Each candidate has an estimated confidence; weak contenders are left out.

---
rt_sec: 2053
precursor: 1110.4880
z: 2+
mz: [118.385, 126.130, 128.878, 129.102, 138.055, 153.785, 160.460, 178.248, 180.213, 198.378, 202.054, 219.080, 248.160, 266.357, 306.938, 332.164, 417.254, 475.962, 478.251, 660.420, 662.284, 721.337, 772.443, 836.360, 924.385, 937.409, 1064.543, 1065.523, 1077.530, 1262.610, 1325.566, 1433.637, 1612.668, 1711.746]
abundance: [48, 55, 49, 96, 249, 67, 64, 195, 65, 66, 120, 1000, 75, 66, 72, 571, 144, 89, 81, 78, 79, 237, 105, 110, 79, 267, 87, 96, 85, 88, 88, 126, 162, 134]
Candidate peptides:
1) AM[+15.9949]IIYDGDM[+15.9949]QLTDNETETK (confident)
Elemental formula: C91H146N22O38S2; Calculated mass: 2218.9610 Da; Error: +0.2 ppm; Matched intensity: 55%; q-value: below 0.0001; Neutral mass: 2218.961 Da; Order taken from the database: A1-M2, I4-Y5, D6-L11, N14-E15, T16-E17, T18-K19
Annotated peaks: 219.08: b(2) | 332.16: b(3) | 937.41: y(8) | 721.34: y(6) | 1612.67: y(14) | 1433.64: y(13)-CH4SO | 836.36: y(7) | 129.10: y(1)-H2O | 478.25: y(4) | 248.16: y(2)

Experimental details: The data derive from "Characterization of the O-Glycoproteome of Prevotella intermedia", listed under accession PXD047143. Biological source: Prevotella intermedia ATCC 25611 = DSM 20706. The sample: strain: ATCC 25611. Enzyme: trypsin. Acquisition instrument: Orbitrap Fusion Lumos.